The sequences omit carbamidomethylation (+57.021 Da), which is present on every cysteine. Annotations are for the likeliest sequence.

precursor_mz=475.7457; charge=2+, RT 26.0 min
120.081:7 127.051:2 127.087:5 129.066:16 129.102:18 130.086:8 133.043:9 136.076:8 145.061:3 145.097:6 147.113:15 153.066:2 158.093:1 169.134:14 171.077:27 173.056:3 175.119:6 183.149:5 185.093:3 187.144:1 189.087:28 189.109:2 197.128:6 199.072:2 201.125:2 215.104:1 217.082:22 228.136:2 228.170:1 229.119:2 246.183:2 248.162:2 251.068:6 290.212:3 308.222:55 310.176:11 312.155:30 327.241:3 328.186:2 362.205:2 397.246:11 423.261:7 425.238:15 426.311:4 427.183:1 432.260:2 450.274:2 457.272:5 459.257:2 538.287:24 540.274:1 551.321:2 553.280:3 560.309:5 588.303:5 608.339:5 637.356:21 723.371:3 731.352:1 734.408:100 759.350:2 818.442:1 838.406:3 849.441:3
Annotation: 734.408 [y6], 312.155 [internal DPV], 189.087 [a2], 538.287 [y4], 217.082 [b2], 637.356 [y5], 129.102 [y1-H2O], 425.238 [internal PVDI], 147.113 [y1], 169.134 [internal PV-CO], 310.176 [y2], 136.076 [immonium Y], 130.086 [y1-NH3], 423.261 [y3], 197.128 [internal PV], 588.303 [internal PVDIY], 849.441 [y7], 229.119 [internal DI], 328.186 [internal VDI], 201.125 [internal DI-CO], 199.072 [b2-H2O], 215.104 [internal VD], 427.183 [internal DPVD]
Best candidate: TDPVDIYK
Reliability: confident
Modifications: none
Bond coverage: 7 of 7
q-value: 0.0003
Source protein: Ras GTPase-activating-like protein IQGAP1 (IQGAP1, P46940)
Position in protein: 1089-1096
Species: Homo sapiens
Precursor neutral mass: 949.477 Da
Order not fixed by the main ion series: none

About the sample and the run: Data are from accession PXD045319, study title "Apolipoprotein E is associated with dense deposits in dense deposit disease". The sample was sourced from Homo sapiens. Experimental condition: material: laser-microdissected glomeruli (FFPE kidney biopsy). The peptides come from proteins digested with trypsin.